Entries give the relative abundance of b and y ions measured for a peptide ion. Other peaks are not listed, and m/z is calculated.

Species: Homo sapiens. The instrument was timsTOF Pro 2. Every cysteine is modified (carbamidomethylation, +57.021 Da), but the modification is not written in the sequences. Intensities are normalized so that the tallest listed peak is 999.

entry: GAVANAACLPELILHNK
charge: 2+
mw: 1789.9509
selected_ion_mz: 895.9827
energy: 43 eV
x: [299.17,398.21,555.29,866.51,925.46,1393.75]
intensity: [231,256,226,999,197,271]
ion: ["b4","y3","b7","y7","b10","b14"]

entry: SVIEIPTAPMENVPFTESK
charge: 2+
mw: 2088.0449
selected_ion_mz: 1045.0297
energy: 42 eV
x: [300.19,429.23,464.24,542.32,611.30,639.37,708.36,740.42,807.42,811.46,921.47,1278.60,1282.63,1381.70,1547.74]
intensity: [686,999,420,857,443,284,567,384,142,514,148,136,83,349,384]
ion: ["b3","b4","y4","b5","y5","b6","y6","b7","y7","b8","y8","y11","b12","b13","y14"]

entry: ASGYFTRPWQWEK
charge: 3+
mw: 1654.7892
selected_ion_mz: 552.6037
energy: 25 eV
x: [216.10,379.16,462.23,565.79,590.29,639.32,720.86,749.37,755.35,792.88,873.43,1130.57,1194.57,1277.64]
intensity: [397,312,376,326,71,999,652,659,369,907,354,78,85,383]
ion: ["b3","b4","y3","y8++","y4","y9++","y10++","y11++","b12++","y12++","y6","y8","b10","y9"]

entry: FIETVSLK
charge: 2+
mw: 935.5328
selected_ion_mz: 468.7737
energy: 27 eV
x: [260.20,261.16,347.23,390.20,446.30,491.25,547.34,590.32,676.39,677.35,789.47,790.43]
intensity: [64,180,108,55,50,49,221,32,999,63,211,39]
ion: ["y2","b2","y3","b3","y4","b4","y5","b5","y6","b6","y7","b7"]